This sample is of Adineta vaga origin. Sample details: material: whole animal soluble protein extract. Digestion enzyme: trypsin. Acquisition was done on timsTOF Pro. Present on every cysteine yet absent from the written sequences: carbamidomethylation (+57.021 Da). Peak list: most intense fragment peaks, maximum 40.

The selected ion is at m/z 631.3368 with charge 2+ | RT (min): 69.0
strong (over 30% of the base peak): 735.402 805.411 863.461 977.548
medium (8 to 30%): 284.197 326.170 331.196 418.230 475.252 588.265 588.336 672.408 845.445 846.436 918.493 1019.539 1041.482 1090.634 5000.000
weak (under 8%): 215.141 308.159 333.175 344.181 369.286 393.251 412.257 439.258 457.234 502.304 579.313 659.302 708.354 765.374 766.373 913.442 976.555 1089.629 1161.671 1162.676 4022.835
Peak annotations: 215.141 a2, 326.170 b3-18, 333.175 y3, 344.181 b3, 439.258 b4-18, 579.313 y5, 588.265 int(PEFVD), 659.302 int(PEFVDA), 708.354 y6, 805.411 y7, 918.493 y8, 1019.539 y9
Best match: ELTLPEFVDAK, very high, 98%
Modified residues: none
Matched intensity: 33%
Bond coverage: 6 of 10
Measured neutral mass: 1260.659 Da
Order not fixed by the main ion series: E1-L2, F7-V8, D9-K11